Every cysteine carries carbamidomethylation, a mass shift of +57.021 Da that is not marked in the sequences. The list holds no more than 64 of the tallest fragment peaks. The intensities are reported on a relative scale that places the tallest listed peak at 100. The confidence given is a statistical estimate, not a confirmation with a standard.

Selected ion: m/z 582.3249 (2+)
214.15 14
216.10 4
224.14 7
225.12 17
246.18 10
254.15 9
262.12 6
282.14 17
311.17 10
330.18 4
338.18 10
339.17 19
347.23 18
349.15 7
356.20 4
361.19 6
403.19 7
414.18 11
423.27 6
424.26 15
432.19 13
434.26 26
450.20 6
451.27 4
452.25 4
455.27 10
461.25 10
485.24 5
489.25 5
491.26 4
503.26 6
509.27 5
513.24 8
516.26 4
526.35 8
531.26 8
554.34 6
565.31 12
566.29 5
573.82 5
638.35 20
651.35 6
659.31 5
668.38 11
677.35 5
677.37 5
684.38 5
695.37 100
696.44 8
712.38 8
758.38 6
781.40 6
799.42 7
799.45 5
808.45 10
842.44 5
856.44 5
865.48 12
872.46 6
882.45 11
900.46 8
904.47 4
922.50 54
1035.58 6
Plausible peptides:
1. QLGGIGGFSTVK - 99%
Elemental formula: C52H86N14O16 | Theoretical neutral mass: 1162.6346 Da | Explained intensity: 60% | Cleavages seen: 9 of 11 | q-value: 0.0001 | Observed mass: 1162.635 Da | Stretches of unproven order: G7-F8, V11-K12
What each peak is: {"214.15": "a2", "224.14": "b2-18", "225.12": "b2-17", "246.18": "y2", "262.12": "internal GGF", "282.14": "b3-17", "338.18": "b4-18", "339.17": "b4-17", "347.23": "y3", "349.15": "internal GGFS", "434.26": "y4", "451.27": "b5-18", "452.25": "b5-17", "509.27": "b6-17", "565.31": "b7-18", "566.29": "b7-17", "638.35": "y6", "695.37": "y7", "712.38": "b8-18", "799.42": "b9-18", "808.45": "y8", "865.48": "y9", "900.46": "b10-18", "922.50": "y10", "1035.58": "y11"}

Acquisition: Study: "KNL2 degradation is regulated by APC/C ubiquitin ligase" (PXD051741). The biological source of the sample is Arabidopsis thaliana. Conditions of this sample: extract: IgG bead affinity purification, in-gel tryptic digest. Digestion was done with trypsin. Run on maXis.